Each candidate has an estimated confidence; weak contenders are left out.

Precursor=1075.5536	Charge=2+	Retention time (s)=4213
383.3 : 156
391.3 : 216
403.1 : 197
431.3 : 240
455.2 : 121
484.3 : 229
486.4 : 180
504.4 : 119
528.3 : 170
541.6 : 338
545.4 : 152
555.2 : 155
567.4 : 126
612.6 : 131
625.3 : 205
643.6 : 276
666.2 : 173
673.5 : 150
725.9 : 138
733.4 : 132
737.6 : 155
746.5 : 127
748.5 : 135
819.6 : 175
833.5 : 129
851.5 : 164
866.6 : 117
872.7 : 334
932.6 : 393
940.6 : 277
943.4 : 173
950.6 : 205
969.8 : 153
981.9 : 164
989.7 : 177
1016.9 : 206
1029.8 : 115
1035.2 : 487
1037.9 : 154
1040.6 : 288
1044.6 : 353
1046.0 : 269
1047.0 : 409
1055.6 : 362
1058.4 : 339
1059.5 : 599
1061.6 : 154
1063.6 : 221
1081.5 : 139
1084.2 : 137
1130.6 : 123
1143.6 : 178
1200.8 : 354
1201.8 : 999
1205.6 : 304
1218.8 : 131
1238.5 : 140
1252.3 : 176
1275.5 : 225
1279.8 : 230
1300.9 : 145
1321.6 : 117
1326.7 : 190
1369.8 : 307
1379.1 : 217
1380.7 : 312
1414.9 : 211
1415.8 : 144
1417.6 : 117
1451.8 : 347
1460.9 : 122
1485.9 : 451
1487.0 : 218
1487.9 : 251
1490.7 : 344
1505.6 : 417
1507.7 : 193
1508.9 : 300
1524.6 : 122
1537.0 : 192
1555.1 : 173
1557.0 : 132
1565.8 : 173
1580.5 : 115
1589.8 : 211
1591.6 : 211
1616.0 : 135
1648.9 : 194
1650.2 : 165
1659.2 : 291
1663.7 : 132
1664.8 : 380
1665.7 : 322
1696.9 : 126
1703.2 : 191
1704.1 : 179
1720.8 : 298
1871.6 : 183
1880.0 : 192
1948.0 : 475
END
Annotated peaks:
m/z 383.3: b4-H2O
m/z 431.3: y4
m/z 484.3: b5-H2O
m/z 625.3: y6-H2O
m/z 643.6: y6
m/z 833.5: b8-H2O
m/z 851.5: b8
m/z 932.6: b9-H2O
m/z 950.6: b9
m/z 1200.8: y11
m/z 1414.9: y13
m/z 1415.8: y13 isotope
m/z 1485.9: y14
m/z 1487.0: y14 isotope
m/z 1490.7: b14-NH3
m/z 1507.7: b14
m/z 1589.8: b15-NH3
m/z 1648.9: y15
Peptide call: SALETYADVQNSDIVINLGK
Confidence: highly likely, 90%
Other contenders: n/a
Modifications: none
Formula: C93H152N24O34
Matched intensity: 19%
Bonds covered: 7 of 19

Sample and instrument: This sample is of Clostridioides difficile 050-P50-2011 origin. Conditions of this sample: material: cells (cytoplasmic proteome); genotype: wild type; treatment: high iron; dose: 15 µM iron; time: exponential growth phase; medium: Clostridium difficile minimal medium (CDMM). Enzymatic digestion was performed using trypsin. For these measurements the instrument was LTQ Orbitrap Elite and fragmentation was done by CID. Fragment masses are of low resolution, good to about 0.5 m/z.